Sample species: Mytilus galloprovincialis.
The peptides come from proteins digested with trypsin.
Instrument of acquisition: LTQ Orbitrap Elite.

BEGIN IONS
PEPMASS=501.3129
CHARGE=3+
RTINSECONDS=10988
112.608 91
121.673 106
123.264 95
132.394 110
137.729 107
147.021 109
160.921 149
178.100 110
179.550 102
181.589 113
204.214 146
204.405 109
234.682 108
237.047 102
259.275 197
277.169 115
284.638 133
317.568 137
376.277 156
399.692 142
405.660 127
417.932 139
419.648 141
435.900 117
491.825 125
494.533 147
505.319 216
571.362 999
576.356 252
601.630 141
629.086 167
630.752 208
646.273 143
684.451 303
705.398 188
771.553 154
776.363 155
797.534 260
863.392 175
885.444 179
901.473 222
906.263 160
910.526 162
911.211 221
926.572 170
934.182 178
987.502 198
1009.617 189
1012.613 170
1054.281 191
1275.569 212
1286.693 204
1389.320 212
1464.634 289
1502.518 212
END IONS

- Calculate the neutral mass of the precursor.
  1500.917 Da, obtained as 3 × (m/z − 1.00728).

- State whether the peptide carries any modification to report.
  Affirmative: a TMT 6/10/11-plex tag on the N-terminus and a TMT 6/10/11-plex tag on K9.

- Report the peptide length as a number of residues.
  9 amino acid residues.

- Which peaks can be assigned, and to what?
  b3 at 571.36; b4 at 684.45; b5 at 797.53; y3 at 576.36; y2 at 505.32; y4 at 705.40; b6 at 926.57; y1 at 376.28

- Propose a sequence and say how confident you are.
  [TMT6plex]-LIDLLEAEK[TMT6plex] 99%

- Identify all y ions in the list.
  y1, y2, y3 and y4.

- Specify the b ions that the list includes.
  b3, b4, b5 and b6.

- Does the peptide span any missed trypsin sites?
  No, none.